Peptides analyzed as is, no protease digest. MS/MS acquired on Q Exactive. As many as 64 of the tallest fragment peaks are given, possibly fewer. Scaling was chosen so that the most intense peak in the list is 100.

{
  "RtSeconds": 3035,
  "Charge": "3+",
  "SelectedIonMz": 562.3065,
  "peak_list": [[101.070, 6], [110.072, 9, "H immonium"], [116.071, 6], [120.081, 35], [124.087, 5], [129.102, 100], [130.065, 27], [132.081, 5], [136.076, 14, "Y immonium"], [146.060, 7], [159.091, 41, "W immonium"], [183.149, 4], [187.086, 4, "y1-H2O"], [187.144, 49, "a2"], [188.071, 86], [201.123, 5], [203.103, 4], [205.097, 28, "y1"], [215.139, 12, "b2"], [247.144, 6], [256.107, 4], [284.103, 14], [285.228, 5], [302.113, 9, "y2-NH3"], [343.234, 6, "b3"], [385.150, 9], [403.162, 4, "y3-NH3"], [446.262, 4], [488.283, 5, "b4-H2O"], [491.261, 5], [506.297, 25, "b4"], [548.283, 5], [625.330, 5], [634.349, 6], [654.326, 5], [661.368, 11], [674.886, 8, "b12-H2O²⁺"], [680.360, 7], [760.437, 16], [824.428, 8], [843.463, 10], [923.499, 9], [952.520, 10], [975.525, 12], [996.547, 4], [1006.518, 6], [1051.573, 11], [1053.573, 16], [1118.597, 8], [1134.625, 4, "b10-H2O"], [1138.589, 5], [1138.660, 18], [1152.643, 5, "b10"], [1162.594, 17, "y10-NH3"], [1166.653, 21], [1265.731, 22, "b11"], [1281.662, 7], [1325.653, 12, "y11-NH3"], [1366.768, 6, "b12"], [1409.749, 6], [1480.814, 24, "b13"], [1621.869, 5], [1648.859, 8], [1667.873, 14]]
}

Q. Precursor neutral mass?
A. That works out to 1683.898 Da: (m/z − 1.00728) × 3.

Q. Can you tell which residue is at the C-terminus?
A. Tryptophan, W.

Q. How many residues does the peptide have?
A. 14 residues.

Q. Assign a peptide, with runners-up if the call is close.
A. TLKYPIEHGIITNW (confidence 0.99)

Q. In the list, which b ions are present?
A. b2, b3, b4, b10, b11, b12 and b13.

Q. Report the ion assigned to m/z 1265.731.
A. m/z 1265.731, ion b11, the first 11 residues (TLKYPIEHGII), charge 1+.

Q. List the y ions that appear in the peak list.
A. y1.